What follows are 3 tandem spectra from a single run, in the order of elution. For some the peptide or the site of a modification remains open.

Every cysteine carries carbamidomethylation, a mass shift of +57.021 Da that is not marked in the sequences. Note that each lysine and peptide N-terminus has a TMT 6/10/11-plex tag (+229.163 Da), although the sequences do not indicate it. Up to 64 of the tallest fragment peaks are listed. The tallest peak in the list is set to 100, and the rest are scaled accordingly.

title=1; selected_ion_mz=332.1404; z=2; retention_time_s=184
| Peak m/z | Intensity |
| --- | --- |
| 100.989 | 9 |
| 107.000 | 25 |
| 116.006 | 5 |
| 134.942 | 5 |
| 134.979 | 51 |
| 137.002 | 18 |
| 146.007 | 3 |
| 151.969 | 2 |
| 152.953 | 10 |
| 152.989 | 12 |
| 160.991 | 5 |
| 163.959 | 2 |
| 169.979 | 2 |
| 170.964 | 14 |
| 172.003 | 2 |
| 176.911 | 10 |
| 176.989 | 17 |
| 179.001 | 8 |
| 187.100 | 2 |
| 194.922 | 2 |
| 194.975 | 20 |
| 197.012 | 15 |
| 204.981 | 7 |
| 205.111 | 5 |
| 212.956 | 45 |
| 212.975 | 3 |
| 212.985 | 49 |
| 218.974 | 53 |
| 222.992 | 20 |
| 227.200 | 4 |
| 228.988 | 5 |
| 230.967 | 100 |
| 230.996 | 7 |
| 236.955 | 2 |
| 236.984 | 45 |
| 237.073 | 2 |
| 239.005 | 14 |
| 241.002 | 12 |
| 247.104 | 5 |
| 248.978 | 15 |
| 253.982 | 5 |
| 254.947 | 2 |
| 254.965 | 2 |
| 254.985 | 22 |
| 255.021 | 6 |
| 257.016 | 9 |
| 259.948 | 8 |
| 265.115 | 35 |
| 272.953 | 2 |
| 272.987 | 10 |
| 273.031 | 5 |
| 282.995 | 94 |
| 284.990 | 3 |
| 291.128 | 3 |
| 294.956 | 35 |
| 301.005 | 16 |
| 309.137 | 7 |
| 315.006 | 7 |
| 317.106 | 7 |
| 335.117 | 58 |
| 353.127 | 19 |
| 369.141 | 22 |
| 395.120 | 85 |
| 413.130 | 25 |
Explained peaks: none
ID: none found

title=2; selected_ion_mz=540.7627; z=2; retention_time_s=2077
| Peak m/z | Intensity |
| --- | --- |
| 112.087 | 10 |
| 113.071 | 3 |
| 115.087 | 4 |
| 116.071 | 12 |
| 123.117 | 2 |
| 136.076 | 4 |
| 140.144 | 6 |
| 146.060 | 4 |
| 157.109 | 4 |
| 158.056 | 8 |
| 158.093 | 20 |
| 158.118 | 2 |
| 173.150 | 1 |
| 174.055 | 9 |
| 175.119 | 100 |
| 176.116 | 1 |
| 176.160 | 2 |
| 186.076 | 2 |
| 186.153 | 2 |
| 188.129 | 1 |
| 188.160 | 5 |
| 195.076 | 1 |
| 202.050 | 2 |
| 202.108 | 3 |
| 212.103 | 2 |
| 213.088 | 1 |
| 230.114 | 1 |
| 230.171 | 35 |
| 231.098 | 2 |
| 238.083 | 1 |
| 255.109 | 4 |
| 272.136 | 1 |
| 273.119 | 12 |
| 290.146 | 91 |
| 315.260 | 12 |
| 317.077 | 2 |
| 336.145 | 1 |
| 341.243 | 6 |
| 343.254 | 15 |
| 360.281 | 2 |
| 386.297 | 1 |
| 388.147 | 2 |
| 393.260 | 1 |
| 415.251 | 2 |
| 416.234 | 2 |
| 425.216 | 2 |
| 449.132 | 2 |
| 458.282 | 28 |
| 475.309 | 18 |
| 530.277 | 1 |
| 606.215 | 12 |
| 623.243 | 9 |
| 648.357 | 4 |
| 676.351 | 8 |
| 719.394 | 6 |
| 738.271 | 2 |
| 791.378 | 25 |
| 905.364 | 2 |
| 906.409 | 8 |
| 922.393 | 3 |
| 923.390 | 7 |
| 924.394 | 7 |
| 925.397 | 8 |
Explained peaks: none
ID: unknown

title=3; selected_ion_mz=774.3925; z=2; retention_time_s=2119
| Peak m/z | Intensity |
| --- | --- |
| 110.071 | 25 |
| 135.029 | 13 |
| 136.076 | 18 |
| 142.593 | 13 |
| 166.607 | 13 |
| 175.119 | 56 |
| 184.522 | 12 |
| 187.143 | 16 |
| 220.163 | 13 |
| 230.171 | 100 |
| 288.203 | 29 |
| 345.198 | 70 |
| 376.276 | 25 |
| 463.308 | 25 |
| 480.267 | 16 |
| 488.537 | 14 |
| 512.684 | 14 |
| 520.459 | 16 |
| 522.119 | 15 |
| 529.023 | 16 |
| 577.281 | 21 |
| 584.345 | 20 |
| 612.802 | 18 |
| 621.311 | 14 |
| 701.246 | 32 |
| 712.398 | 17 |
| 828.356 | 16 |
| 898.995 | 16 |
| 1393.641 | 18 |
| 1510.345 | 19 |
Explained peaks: none
ID: no confident match

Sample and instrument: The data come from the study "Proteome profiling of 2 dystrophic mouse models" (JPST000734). The sample material stems from Mus musculus. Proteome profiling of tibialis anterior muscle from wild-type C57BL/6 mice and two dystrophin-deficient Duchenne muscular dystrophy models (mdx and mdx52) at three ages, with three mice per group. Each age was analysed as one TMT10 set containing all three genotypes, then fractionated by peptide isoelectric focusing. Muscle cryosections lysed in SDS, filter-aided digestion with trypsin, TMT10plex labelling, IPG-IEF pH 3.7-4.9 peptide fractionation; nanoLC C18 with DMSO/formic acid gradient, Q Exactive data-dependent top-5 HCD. The sample: strain: C57BL/6 background; material: tibialis anterior muscle; health: mixed: healthy and Duchenne muscular dystrophy models; time: 80 weeks of age; multiplexed genotypes: wild type, mdx, mdx52 (3 mice each); fraction: IEF fraction 10. Digested with trypsin. Instrument: Q Exactive, HCD.